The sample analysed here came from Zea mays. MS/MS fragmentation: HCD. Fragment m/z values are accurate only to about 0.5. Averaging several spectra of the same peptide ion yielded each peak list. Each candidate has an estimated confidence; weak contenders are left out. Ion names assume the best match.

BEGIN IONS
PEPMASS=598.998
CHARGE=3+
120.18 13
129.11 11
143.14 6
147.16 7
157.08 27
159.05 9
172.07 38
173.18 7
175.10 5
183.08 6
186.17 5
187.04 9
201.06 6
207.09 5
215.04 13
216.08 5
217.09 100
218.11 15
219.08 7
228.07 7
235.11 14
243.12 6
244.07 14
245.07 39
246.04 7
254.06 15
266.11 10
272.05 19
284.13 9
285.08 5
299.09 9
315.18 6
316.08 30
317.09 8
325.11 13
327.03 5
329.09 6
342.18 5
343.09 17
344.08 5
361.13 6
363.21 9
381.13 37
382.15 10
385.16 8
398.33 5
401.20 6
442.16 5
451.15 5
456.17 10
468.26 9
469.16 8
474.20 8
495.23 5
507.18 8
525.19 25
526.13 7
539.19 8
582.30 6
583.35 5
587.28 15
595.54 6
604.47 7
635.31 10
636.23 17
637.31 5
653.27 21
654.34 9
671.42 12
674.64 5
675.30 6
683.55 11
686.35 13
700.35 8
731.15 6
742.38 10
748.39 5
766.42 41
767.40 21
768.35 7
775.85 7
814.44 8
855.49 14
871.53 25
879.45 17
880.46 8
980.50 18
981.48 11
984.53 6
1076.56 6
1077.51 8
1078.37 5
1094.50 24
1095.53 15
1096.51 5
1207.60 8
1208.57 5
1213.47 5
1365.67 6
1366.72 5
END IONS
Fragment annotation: 147.16 = y1, 284.13 = y2, 381.13 = y3, 468.26 = y4, 525.19 = y5, 653.27 = y6, 766.42 = y7, 879.45 = y8, 980.50 = y9, 775.85 = y15++, 245.07 = b2, 316.08 = b3, 587.28 = b6, 700.35 = b7, 129.11 = y1-H2O, 266.11 = y2-H2O, 363.21 = y3-H2O, 451.15 = y4-NH3, 507.18 = y5-H2O, 635.31 = y6-H2O, 748.39 = y7-H2O, 1077.51 = y10-H2O, 217.09 = a2, 401.20 = a4, 636.23 = y6-NH3 or b12++, 382.15 = y3 isotope, 526.13 = y5 isotope, 654.34 = y6 isotope, 767.40 = y7 isotope, 880.46 = y8 isotope, 981.48 = y9 isotope, 1078.37 = y10-H2O isotope
Match: MLAISALN[Deamidated]TLLQGSPHK
Posterior probability: 98%
PTMs: deamidation on N8 | Elemental formula: C79H135N21O24S | Calculated monoisotopic mass: 1793.9710 Da | Order not shown by the fragments: M1-L2, I4-A6